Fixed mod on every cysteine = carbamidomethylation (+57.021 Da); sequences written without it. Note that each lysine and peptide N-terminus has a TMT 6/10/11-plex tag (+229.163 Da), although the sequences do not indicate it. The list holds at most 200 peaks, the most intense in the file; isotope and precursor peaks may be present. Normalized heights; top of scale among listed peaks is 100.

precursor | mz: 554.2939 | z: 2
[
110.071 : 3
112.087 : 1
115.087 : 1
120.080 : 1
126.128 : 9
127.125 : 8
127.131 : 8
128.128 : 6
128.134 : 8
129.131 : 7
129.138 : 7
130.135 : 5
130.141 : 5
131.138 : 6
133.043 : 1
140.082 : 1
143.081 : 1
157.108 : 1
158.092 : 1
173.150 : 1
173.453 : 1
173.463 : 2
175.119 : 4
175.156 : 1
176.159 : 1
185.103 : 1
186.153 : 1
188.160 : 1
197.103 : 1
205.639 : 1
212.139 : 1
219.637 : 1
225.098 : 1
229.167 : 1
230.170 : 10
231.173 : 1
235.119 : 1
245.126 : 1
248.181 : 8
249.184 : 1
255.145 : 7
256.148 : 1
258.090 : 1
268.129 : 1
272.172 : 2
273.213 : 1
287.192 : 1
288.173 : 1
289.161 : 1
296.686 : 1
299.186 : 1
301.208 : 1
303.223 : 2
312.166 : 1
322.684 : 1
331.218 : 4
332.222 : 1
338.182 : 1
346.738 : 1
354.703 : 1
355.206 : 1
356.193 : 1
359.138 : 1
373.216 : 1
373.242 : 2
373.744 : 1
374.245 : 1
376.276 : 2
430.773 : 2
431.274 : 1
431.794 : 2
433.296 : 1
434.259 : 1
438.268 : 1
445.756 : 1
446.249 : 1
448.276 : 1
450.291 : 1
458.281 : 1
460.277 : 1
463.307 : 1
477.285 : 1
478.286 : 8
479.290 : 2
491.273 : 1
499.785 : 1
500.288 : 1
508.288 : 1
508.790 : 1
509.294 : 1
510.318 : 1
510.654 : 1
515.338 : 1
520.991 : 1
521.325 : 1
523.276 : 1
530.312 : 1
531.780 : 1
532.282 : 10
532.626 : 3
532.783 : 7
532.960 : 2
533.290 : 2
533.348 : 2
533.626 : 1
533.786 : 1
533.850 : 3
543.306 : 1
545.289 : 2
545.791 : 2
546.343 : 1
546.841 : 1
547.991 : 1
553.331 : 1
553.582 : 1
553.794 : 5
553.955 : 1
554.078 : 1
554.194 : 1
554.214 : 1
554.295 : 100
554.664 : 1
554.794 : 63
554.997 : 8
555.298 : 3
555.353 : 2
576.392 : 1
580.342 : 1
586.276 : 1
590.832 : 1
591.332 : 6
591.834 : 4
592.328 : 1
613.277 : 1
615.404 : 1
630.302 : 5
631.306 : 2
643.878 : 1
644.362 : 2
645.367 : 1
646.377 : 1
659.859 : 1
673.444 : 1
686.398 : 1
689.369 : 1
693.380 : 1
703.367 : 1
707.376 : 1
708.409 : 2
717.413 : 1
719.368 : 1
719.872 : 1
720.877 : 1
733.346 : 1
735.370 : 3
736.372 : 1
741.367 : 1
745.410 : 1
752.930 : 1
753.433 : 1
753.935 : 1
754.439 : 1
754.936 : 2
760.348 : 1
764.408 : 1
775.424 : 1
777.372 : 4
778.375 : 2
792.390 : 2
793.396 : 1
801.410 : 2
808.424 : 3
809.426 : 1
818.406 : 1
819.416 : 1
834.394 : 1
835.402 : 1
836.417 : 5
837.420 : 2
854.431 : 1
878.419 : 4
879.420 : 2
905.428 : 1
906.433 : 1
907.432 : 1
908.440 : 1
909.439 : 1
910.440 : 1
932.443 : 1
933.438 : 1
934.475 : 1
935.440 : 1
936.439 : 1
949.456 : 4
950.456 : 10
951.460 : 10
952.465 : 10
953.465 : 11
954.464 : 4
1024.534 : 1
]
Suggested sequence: TFPCTPR
Match confidence: fairly high, 95%
Modified residues: only the fixed ones
Bonds covered: 5 of 6
Protein match: Tektin-5 (TEKT5, Q96M29)
Position in protein: 474-480
Protein's organism: Homo sapiens
Order not fixed by the main ion series: P3-C4
Annotation: 112.087 imm. R-NH3 | 120.080 imm. F | 126.128 reporter ion | 127.125 reporter ion | 127.131 reporter ion | 128.128 reporter ion | 128.134 reporter ion | 129.131 reporter ion | 129.138 reporter ion | 130.135 reporter ion | 130.141 reporter ion | 131.138 reporter ion | 133.043 imm. C(cam) | 157.108 y1-H2O | 158.092 y1-NH3 | 175.119 y1 | 230.170 cleaved tag | 231.173 cleaved tag+i | 255.145 y2-NH3 | 256.148 y2-NH3+i | 272.172 y2 | 303.223 a1 | 331.218 b1 | 332.222 b1+i | 355.206 y3-H2O | 356.193 y3-NH3 | 359.138 PCT internal | 373.216 y3 | 450.291 a2 | 460.277 b2-H2O | 478.286 b2 | 479.290 b2+i | 545.289 p-H2O^2 | 545.791 p-H2O^2+i | 554.295 p^2 | 554.794 p^2+i | 555.298 p^2+2i | 613.277 y5-NH3 | 630.302 y5 | 631.306 y5+i | 707.376 a4 | 735.370 b4 | 736.372 b4+i | 760.348 y6-NH3 | 777.372 y6 | 778.375 y6+i | 808.424 a5 | 809.426 a5+i | 818.406 b5-H2O | 819.416 b5-H2O+i | 836.417 b5 | 837.420 b5+i

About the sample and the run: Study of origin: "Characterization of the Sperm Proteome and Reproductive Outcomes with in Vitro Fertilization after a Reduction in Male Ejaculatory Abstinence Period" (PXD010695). The sample comes from Homo sapiens. Conditions of this sample: material: sperm from semen; clinical group: normal. enzyme=trypsin. MS2 spectra: HCD, acquired on Orbitrap Fusion.